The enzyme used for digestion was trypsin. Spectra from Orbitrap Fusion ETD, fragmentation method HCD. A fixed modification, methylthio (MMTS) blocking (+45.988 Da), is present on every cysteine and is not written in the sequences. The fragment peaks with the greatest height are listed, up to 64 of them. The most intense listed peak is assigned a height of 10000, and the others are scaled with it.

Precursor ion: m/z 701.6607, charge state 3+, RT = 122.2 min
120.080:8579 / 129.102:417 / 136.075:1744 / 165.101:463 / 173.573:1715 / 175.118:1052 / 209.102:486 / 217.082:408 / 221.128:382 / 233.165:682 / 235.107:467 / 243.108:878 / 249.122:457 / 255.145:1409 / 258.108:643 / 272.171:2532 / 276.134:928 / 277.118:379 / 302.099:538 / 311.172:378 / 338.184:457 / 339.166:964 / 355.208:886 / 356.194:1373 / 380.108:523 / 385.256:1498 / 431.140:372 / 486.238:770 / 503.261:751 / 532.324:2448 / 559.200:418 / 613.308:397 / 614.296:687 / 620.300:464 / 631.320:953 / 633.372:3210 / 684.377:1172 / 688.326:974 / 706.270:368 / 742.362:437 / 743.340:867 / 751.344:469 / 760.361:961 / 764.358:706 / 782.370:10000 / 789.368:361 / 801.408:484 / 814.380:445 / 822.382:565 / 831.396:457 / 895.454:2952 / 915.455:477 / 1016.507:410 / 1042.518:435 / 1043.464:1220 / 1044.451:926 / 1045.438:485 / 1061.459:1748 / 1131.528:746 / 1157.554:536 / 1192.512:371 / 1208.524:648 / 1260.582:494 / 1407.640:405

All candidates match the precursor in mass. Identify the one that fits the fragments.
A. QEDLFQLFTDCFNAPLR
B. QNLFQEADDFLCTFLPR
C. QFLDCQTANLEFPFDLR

Candidate B.

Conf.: 0.99
Marked peaks: 120.080 = imm F, 175.118 = y(1), 221.128 = int. TF-CO, 243.108 = b(2), 249.122 = int. TF, 255.145 = y(2)-NH3, 258.108 = int. QE, 272.171 = y(2), 276.134 = int. FQ, 302.099 = int. ADD, 338.184 = b(3)-H2O, 339.166 = b(3)-NH3, 356.194 = b(3), 385.256 = y(3), 431.140 = int. EADD, 486.238 = b(4)-NH3, 503.261 = b(4), 532.324 = y(4), 613.308 = b(5)-H2O, 614.296 = b(5)-NH3, 631.320 = b(5), 633.372 = y(5), 743.340 = b(6)-NH3, 760.361 = b(6), 764.358 = y(6)-H2O, 782.370 = y(6), 814.380 = b(7)-NH3, 831.396 = b(7), 895.454 = y(7), 1042.518 = y(8), 1061.459 = b(9), 1157.554 = y(9), 1208.524 = b(10)